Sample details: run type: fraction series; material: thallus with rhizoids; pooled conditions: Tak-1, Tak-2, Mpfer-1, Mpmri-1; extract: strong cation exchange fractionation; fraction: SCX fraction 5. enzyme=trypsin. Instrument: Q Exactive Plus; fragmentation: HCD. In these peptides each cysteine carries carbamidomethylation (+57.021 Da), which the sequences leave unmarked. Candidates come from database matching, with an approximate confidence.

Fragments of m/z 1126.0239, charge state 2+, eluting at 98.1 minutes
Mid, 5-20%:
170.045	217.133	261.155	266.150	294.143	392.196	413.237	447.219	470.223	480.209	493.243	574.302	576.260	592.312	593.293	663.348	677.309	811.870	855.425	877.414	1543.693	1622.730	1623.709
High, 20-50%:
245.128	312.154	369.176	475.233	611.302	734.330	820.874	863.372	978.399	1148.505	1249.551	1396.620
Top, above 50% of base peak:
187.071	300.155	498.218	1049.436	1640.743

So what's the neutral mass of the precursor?
From (m/z − 1.00728) × 2 we get 2250.033 Da.

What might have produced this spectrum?
* (-17.03)-QSLGELPFFTVADEGTEGEGGK (prob. 99%)

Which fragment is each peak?
261.155 = y3, 447.219 = y5, 576.260 = y6, 677.309 = y7, 734.330 = y8, 863.372 = y9, 978.399 = y10, 1049.436 = y11, 1148.505 = y12, 1249.551 = y13, 1396.620 = y14, 1543.693 = y15, 1640.743 = y16, 820.874 = y16^2, 877.414 = y17^2, 312.154 = b3, 369.176 = b4, 498.218 = b5, 611.302 = b6, 855.425 = b8, 1622.730 = y16-H2O, 1623.709 = y16-NH3, 811.870 = y16-H2O^2, 294.143 = b3-H2O, 480.209 = b5-H2O, 593.293 = b6-H2O, 470.223 = a5, 187.071 = int(GE), 217.133 = int(PF-CO), 245.128 = int(PF), 300.155 = int(LGE), 392.196 = int(PFF), 413.237 = int(LGEL), 493.243 = int(PFFT), 592.312 = int(PFFTV), 663.348 = int(PFFTVA)

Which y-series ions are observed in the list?
y3, y5, y6, y7, y8, y9, y10, y11, y12, y13, y14, y15, y16 and y17.

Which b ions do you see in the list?
b3, b4, b5, b6 and b8.

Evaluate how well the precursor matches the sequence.
The calculated m/z comes out at 1126.0237, for an error of +0.2 ppm.